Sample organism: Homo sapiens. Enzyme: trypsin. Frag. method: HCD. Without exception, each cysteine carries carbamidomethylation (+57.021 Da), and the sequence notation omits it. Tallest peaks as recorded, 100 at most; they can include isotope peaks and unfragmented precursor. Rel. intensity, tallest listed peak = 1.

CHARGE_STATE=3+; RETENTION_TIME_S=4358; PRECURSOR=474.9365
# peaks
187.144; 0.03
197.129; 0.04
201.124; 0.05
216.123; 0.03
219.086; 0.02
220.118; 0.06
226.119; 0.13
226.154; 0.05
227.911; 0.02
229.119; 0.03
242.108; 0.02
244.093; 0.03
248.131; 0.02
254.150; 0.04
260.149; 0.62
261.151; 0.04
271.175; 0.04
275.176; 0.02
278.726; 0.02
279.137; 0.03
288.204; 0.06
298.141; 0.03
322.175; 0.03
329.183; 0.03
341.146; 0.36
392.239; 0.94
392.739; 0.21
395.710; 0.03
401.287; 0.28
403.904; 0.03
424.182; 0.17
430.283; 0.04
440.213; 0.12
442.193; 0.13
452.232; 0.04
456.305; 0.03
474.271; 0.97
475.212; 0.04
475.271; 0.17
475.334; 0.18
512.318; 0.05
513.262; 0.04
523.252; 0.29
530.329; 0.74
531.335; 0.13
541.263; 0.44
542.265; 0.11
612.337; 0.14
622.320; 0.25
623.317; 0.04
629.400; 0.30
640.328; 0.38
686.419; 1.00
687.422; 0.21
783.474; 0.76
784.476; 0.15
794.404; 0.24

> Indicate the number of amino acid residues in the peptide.
13 residues long.

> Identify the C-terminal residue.
R (arginine).

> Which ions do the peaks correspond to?
288.20,y2 +LR
401.29,y3 +L
530.33,y4 +E
629.40,y5 +V
686.42,y6 +G
783.47,y7 +P
392.24,y7^2+
197.13,b2 +VP
440.21,b4 +QD
541.26,b5 +T
640.33,b6 +V
794.40,b8 +PG
271.18,y2-NH3
512.32,y4-H2O
523.25,b5-H2O
622.32,b6-H2O
612.34,a6
201.12,int(TV)
226.12,int(PQ)
229.12,int(VE)
244.09,int(QD)
254.15,int(VPG)
341.15,int(PQD)
442.19,int(PQDT)
392.74,y7^2+ isotope
531.34,y4 isotope
542.27,b5 isotope
687.42,y6 isotope
784.48,y7 isotope

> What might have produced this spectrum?
VPQDTVPGVELLR (very high, 99%)